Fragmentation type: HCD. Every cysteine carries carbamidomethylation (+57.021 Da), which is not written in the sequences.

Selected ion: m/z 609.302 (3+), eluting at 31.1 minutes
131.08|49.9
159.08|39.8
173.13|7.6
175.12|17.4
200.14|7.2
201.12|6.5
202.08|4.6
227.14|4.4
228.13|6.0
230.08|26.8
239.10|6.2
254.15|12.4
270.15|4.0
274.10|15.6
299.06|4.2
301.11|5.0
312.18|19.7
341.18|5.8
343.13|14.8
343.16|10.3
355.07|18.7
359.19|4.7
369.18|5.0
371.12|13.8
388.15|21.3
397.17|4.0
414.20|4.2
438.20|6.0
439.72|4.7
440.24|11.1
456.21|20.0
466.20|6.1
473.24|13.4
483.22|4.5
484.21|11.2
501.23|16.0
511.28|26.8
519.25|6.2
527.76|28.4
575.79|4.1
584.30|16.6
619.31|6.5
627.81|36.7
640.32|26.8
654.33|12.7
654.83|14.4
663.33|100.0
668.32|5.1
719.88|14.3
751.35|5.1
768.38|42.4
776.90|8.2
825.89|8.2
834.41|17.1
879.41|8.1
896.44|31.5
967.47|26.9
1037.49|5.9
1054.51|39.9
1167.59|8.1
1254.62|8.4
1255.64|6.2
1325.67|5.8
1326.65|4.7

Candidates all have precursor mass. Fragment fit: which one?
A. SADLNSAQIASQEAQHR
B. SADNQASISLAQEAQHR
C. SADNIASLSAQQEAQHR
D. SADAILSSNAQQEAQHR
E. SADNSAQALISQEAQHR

SADNIASLSAQQEAQHR, choice C. Ion matches (b and y): 15 for A, 12 for B, 23 for C, 12 for D and 12 for E.

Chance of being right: 99%
Ions assigned: 175.12 (y1+), 312.18 (y2+), 440.24 (y3+), 511.28 (y4+), 640.32 (y5+), 768.38 (y6+), 896.44 (y7+), 967.47 (y8+), 1054.51 (y9+), 527.76 (y9++), 1167.59 (y10+), 584.30 (y10++), 1254.62 (y11+), 627.81 (y11++), 1325.67 (y12+), 663.33 (y12++), 719.88 (y13++), 776.90 (y14++), 834.41 (y15++), 159.08 (b2+), 274.10 (b3+), 388.15 (b4+), 501.23 (b5+), 751.35 (y6-NH3+), 879.41 (y7-NH3+), 439.72 (y7-H2O++), 1037.49 (y9-NH3+), 519.25 (y9-NH3++), 575.79 (y10-NH3++), 619.31 (y11-NH3++), 654.33 (y12-H2O++), 654.83 (y12-NH3++), 825.89 (y15-NH3++), 371.12 (b4-NH3+), 483.22 (b5-H2O+), 484.21 (b5-NH3+), 131.08 (a2+), 473.24 (a5+), 173.13 (internal-SL-CO), 200.14 (internal-NI-CO), 201.12 (internal-SL), 202.08 (internal-DN-CO), 228.13 (internal-NI), 230.08 (internal-DN), 301.11 (internal-ADN), 343.16 (internal-DNI), 359.19 (internal-ASLS), 414.20 (internal-ADNI)